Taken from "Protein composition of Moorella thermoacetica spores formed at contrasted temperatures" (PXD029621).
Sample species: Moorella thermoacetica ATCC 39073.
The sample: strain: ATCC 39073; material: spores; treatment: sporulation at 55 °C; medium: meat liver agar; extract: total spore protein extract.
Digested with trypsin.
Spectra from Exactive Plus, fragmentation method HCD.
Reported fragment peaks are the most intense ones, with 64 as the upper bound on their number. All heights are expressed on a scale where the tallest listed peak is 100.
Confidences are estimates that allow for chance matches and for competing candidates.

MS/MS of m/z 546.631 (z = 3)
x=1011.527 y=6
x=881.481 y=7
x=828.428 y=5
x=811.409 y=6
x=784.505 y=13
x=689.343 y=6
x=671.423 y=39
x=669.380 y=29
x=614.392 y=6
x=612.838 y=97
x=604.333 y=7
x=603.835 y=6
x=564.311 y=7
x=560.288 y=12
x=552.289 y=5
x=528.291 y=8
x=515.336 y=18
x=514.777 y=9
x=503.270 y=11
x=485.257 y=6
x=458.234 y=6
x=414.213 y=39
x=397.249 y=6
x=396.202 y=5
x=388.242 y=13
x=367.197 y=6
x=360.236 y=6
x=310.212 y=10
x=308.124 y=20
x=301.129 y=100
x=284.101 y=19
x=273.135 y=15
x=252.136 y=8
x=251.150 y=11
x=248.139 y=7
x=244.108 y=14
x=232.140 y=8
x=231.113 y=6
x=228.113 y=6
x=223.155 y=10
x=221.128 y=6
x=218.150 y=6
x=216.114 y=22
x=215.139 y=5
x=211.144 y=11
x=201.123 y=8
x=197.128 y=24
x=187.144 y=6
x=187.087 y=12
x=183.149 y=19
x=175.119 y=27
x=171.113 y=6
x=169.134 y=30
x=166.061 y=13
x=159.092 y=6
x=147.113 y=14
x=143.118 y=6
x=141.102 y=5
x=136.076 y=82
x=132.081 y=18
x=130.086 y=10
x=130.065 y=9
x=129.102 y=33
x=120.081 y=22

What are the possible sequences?
1) YHLPVLSPLDDRGR 99%

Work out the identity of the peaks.
b2 301.13, y11²⁺ 612.84, imm Y 136.08, b3 414.21, internal PV-CO 169.13, y12²⁺ 669.38, y1 175.12, internal PV 197.13, internal LP-CO 183.15, a2 273.14, y3 388.24, internal HL 251.15, y4 503.27, internal LP 211.14, internal LPV 310.21, internal HL-CO 223.16, y9²⁺ 514.78, internal LS 201.12, y4²⁺ 252.14, y2 232.14, y11-H2O²⁺+i 604.33, y10²⁺ 564.31, y4-H2O 485.26, y7-NH3 811.41, y8²⁺ 458.23, y11-H2O²⁺ 603.84, y9-NH3 1011.53, b3-H2O 396.20, y7 828.43